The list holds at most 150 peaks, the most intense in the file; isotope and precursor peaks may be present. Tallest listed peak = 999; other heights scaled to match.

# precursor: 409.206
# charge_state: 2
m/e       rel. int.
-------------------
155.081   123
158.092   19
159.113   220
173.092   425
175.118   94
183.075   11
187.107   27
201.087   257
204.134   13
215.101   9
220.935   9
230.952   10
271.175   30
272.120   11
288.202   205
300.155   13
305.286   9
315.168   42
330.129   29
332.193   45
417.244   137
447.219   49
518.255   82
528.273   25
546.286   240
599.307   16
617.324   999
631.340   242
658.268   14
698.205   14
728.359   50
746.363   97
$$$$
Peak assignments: 175.118 = y(1); 288.202 = y(2); 417.244 = y(3); 546.286 = y(4); 617.324 = y(5); 746.363 = y(6); 201.087 = b(2); 272.120 = b(3); 158.092 = y(1)-NH3; 271.175 = y(2)-NH3; 528.273 = y(4)-H2O; 599.307 = y(5)-H2O; 728.359 = y(6)-H2O; 183.075 = b(2)-H2O; 173.092 = a(2); 330.129 = int. EAE
Sequence: AEAEELR
Probability correct: 99%
Formula: C33H56N10O14
Matched intensity: 74%
Bond coverage: 6 of 6
From protein: Myosin-9 (MYH9, P35579)
Location: 897-903
Taxon: Homo sapiens
Observed mass: 816.397 Da
Termini: one end was not made by the enzyme

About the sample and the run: The sample was sourced from Homo sapiens. Conditions of this sample: strain: LS174T; material: colon epithelial cell line. Protease for the digest: trypsin. The instrument in this experiment was Q Exactive. Multiply charged fragments may be listed at their singly charged m/z, since the data were charge-deconvoluted.